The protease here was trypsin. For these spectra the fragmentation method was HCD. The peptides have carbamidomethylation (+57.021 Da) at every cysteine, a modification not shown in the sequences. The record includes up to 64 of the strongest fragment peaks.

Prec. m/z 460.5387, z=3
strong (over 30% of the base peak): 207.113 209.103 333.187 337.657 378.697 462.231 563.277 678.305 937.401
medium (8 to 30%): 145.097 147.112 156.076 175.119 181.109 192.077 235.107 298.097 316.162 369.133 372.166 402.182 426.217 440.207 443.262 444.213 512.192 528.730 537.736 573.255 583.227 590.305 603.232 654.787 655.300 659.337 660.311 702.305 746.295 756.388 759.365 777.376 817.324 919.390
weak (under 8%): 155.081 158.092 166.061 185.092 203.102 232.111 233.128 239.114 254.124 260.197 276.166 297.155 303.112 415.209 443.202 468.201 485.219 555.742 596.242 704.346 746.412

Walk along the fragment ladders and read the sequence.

The 3+ precursor ion, m/z 460.5387, has neutral mass 1378.594 Da.

y-ion series, C-terminus onward, starting at 19.018 (water plus a proton):
y1 175.119: +156.101 = R
y2 276.166: +101.047 = T
y3 333.187: +57.021 = G
y4 462.231: +129.044 = E
y5 563.277: +101.046 = T
y6 678.305: +115.028 = D
y7 777.376: +99.071 = V
y8 937.401: +160.025 = C(+57.02)
Gap from the last y ion to MH+: 442.20 = a gap, left open

b series, read from the N-terminus, beginning at a proton (1.007):
b2 235.107: +234.100 = a gap that may be A + Y, or F + S, or H + P (this step gives no order)
b4 443.202: +208.095 = a gap that may be A + H (this step gives no order)
b5 603.232: +160.030 = C(+57.02)
b6 702.305: +99.073 = V
b7 817.324: +115.019 = D

The steps fix <234.100><208.095>CVDTEGTR, where a mass stands for residues that they leave open.

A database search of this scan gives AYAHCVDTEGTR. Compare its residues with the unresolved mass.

AY accounts for the 234.100 gap (calc. 234.100).
AH accounts for the 208.095 gap (calc. 208.096).
Whole peptide: calculated 1378.594 Da, measured 1378.594.

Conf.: confident, 99%
Labelled peaks:
y1-NH3	158.09
y1	175.12
internal AH-CO	181.11
a2	207.11
internal AH	209.10
b2	235.11
y2	276.17
internal HC	298.10
y3-NH3	316.16
y3	333.19
internal AHC	369.13
internal YAH	372.17
a4	415.21
b4	443.20
y4-H2O	444.21
y4	462.23
internal AHCV	468.20
internal HCVD	512.19
y9-H2O++	528.73
y9++	537.74
y5	563.28
y10++	573.26
b5	603.23
y11++	654.79
y6	678.31
b6	702.31
y7-H2O	759.37
y7	777.38
b7	817.32
y8-H2O	919.39
y8	937.40